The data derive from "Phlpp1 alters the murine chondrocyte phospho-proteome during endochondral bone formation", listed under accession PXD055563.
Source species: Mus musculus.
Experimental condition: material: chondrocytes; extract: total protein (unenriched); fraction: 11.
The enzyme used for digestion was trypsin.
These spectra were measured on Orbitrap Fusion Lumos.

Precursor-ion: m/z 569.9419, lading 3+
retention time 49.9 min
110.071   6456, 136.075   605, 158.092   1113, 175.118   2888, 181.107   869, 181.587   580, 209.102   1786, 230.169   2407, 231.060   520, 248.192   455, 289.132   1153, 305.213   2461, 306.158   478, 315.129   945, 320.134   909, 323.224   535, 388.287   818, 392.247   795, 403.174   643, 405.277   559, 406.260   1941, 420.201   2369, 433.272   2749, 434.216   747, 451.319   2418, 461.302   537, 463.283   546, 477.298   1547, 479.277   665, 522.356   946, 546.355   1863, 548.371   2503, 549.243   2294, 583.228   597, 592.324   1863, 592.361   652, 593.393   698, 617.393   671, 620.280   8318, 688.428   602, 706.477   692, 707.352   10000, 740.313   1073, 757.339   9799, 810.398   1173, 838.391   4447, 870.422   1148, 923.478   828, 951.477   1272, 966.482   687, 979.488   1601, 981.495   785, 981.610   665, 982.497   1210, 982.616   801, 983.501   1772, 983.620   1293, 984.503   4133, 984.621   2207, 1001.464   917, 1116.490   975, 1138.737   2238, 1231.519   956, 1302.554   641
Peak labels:
y1: 175.118
y2: 306.158
y3: 420.201
y4: 549.243
y5: 620.280
y6: 757.339
y7: 870.422
y8: 1001.464
y9: 1116.490
y10: 1231.519
y11: 1302.554
b1: 406.260
b2: 477.298
b3: 592.324
b4: 707.352
b5: 838.391
b6: 951.477
y1-NH3: 158.092
y2-NH3: 289.132
y3-NH3: 403.174
y6-NH3: 740.313
a5: 810.398
a6: 923.478
int HA-CO: 181.107
int HA: 209.102
int N[+0.9840]D: 231.060
int AEN: 315.129
Imm-H: 110.071
intact tag: 305.213
Proposed peptide: [+304.2071]-TAN[+0.9840]DMIHAENMR (prob. 0.99)
Modified residues: a TMTpro tag on the N-terminus and deamidation on N3
Precursor error: -0.1 ppm
Intensity explained: 63%
Observed mass: 1706.804 Da
Order taken from the database: none